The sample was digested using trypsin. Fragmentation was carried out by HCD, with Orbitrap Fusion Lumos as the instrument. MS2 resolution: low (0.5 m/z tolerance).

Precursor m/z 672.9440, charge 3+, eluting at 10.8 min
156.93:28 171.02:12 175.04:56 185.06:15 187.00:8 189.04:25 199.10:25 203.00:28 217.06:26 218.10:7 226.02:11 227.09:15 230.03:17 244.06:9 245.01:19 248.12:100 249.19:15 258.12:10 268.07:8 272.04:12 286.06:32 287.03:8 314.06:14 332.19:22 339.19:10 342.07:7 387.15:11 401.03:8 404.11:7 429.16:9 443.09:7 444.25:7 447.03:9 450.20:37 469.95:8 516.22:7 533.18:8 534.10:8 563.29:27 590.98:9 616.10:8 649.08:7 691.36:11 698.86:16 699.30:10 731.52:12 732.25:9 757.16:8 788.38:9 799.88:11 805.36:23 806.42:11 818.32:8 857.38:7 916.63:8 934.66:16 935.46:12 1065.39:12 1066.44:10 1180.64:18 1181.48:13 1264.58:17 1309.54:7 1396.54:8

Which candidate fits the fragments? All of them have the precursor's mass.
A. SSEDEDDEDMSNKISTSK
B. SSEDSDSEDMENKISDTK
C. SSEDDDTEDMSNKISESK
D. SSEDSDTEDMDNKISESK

B, which is SSEDSDSEDMENKISDTK.

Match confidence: 99%
Fragment matches:
y2: 248.12
y4: 450.20
y5: 563.29
y6: 691.36
y7: 805.36
y10: 1180.64
y10²⁺: 590.98
y11: 1309.54
y12: 1396.54
y12²⁺: 698.86
y14²⁺: 799.88
y15²⁺: 857.38
b2: 175.04
y2-H2O: 230.03
y7-NH3: 788.38
b3-H2O: 286.06
b4-H2O: 401.03
y9 or b10-H2O: 1065.39
y7 M+1: 806.42
y10 M+1: 1181.48